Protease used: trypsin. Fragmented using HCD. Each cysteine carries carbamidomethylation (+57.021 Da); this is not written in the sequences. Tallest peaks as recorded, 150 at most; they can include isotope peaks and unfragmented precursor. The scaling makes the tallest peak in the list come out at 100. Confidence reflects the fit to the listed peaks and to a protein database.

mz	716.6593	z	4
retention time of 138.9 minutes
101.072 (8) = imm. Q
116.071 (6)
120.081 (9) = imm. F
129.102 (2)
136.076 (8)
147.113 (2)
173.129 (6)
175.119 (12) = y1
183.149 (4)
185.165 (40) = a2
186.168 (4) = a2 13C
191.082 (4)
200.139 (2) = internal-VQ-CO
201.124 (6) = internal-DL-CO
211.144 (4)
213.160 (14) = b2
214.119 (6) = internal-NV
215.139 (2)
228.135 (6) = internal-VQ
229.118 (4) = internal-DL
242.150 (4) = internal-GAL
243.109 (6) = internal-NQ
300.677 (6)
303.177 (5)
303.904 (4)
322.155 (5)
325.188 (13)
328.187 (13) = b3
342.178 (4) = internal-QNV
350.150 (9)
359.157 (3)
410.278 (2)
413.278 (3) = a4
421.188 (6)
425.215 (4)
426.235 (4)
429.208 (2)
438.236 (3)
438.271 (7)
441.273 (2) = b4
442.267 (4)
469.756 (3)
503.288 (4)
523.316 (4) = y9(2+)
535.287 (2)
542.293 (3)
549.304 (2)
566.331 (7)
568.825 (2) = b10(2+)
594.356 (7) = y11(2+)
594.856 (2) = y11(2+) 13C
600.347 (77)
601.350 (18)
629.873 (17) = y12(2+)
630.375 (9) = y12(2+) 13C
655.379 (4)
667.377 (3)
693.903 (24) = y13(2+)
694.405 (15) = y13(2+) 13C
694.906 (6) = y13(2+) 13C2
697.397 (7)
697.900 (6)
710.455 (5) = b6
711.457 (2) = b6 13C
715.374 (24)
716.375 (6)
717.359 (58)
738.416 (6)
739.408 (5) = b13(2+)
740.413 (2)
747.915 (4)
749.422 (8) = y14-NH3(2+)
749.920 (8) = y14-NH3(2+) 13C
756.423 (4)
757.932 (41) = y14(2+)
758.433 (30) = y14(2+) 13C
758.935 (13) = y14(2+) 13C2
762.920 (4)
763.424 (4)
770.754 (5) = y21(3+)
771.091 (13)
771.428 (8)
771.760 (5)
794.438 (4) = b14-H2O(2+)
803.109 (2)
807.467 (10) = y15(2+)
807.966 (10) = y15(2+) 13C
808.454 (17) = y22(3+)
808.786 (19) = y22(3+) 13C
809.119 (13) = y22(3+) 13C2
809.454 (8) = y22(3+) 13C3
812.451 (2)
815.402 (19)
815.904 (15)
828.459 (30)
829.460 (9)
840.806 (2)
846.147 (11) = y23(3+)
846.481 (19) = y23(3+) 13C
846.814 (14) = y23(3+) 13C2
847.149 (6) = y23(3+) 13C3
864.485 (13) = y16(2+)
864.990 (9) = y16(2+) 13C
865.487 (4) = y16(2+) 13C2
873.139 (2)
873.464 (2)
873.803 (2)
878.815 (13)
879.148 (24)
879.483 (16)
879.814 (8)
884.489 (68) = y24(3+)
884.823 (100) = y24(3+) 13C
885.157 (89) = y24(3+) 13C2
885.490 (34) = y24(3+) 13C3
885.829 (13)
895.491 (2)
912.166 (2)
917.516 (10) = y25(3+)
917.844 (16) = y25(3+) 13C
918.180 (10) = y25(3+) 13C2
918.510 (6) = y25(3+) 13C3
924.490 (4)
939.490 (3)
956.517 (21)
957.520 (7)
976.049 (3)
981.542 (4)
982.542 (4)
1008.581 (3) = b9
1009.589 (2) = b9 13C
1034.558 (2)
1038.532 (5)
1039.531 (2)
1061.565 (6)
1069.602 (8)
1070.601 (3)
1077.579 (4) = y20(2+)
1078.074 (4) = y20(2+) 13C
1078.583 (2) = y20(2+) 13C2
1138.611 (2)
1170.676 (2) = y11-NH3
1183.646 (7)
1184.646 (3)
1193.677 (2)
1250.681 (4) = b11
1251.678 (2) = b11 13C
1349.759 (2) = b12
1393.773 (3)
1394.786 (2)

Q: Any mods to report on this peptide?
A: No, none.

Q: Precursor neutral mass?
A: 2862.608 Da, calculated as (m/z − 1.00728) × 4.

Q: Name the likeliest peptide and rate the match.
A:
1. LVDLLRSPNQNVQQAAAGALRNLVFR (0.99)